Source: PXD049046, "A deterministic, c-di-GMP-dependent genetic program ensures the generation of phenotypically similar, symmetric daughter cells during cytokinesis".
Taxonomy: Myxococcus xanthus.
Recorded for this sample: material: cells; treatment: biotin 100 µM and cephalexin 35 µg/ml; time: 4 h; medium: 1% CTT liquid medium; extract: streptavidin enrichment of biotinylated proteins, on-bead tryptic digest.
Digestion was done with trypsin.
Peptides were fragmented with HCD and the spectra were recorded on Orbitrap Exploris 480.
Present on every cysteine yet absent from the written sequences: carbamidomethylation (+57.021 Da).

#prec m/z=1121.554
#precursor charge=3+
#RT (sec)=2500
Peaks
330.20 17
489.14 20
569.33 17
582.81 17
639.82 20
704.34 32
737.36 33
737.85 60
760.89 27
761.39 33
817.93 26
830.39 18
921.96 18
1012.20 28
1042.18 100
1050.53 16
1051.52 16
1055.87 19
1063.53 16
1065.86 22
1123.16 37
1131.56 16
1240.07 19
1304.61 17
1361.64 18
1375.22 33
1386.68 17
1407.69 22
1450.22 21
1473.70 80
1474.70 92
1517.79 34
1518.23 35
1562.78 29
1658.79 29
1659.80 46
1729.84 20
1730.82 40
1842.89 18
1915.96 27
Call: APAPGAGASAADILDEILAGGAPANEWTDEDLKR
Confidence: weak, 60%
Other candidates: n/a
Fragment ions: {"1473.70": "y12", "737.36": "y12++", "1658.79": "y15", "1729.84": "y16", "1842.89": "y17", "921.96": "y17++", "1050.53": "b13", "1407.69": "b16", "1474.70": "y12 13C", "1659.80": "y15 13C"}